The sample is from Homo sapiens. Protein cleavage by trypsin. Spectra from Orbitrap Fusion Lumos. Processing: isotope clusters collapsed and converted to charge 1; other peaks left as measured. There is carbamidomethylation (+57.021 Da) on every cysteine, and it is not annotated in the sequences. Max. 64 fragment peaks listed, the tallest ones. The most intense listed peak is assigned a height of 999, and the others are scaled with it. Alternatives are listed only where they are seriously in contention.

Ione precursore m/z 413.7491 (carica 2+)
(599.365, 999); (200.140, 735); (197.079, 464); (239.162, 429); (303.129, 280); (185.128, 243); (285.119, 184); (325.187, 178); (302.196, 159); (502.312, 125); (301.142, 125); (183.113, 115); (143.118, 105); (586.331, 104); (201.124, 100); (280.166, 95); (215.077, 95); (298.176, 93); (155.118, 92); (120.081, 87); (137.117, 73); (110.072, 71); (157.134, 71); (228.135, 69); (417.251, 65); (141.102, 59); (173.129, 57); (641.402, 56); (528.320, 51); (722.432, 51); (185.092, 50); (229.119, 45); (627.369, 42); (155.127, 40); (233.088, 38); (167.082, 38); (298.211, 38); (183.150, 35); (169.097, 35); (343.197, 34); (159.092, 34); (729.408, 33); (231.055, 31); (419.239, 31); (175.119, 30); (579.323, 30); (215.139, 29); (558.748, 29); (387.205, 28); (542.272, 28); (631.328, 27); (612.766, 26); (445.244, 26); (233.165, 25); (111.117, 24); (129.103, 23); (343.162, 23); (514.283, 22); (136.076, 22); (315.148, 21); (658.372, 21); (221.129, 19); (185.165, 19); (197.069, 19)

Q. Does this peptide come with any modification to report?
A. The answer is yes: a heavy SILAC label on K7.

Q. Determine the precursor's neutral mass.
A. Result 825.484 Da; calc: (m/z − 1.00728) × 2.

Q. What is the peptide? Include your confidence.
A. NLPSLFK(+8) (highly likely, 85%)

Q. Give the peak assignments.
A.
155.127: y1
302.196: y2
502.312: y4
599.365: y5
228.135: b2
325.187: b3
137.117: y1-H2O
200.140: a2
280.166: LPS-H2O internal
298.176: LPS internal
445.244: PSLF internal
120.081: imm(F)

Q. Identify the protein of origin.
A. Exportin-5 (XPO5, Q9HAV4), residues 1174 to 1180.

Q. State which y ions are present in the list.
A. y1, y2, y4 and y5.

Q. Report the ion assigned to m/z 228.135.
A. The signal at m/z 228.135 corresponds to b2, namely the first 2 residues (NL), charge 1+.